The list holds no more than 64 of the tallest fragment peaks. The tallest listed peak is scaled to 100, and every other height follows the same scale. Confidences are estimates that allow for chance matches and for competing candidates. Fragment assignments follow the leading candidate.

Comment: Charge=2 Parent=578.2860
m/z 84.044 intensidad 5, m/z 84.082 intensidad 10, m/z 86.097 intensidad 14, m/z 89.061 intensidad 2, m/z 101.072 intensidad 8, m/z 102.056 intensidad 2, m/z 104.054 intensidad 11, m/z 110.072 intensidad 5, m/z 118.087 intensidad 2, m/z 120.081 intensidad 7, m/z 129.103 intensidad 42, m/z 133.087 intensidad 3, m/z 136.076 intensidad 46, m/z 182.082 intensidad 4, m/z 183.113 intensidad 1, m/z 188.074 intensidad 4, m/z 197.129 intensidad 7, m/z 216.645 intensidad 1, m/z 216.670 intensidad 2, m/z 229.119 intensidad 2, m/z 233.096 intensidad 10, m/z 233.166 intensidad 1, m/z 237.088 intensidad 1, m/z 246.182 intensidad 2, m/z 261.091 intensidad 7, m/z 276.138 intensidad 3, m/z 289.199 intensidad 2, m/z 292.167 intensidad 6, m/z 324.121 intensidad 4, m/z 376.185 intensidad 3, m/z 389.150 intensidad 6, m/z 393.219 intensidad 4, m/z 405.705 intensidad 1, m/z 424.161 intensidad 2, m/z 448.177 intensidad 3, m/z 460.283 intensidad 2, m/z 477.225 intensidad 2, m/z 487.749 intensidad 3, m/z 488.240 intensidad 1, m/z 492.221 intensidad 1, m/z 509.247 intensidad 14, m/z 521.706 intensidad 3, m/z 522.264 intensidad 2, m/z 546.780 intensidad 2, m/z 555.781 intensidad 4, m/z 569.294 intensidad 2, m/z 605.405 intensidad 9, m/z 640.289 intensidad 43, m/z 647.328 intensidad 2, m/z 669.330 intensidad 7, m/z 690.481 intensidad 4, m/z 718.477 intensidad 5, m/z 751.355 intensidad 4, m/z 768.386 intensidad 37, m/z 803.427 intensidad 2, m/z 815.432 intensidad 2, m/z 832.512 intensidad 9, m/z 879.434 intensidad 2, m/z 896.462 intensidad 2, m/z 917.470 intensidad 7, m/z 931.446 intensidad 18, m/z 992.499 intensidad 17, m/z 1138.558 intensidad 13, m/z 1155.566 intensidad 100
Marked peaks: y1+ 182.08; y4+ 509.25; y5+ 640.29; y6+ 768.39; y7+ 931.45; b5+ 647.33; b6+ 803.43; b7+ 917.47; b8++ 487.75; y4-NH3+ 492.22; y6-NH3+ 751.36; y6-NH3++ 376.19; a1+ 84.04; a2+ 197.13; parent+ 1155.57; imm(K-NH3) 84.08; imm(L/I) 86.10; imm(Q) 101.07; imm(M) 104.05; imm(Y) 136.08
First choice: [-17.0265]-QLYKMRNGY
Probability: 99%
Formula: C52H78N14O14S
Theoretical neutral mass: 1154.5543 Da
Precursor error: +2.8 ppm
Matched intensity: 61%
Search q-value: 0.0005
From protein: Proteasome subunit beta type-2 (PSMB2, P49721)
Neutral mass: 1154.557 Da
Probably mixed in: MEQVFEM[+15.9949]KV, 2+, precursor 578.77. Ions: y1+ 118.09; y2+ 246.18; b2+ 261.09; b3+ 389.15; y3+ 393.22; y4+ 522.26; y5+ 669.33; y7+ 896.46

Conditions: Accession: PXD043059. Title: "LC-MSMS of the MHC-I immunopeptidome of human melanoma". This one is from Homo sapiens. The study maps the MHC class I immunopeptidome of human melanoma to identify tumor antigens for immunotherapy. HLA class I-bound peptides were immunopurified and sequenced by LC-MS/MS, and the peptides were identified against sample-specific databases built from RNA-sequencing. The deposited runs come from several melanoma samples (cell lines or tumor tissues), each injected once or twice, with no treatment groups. Sample conditions: extract: MHC class I immunoprecipitated peptides. No protease was used to prepare these peptides. The experiment used orbitrap as its mass spectrometer.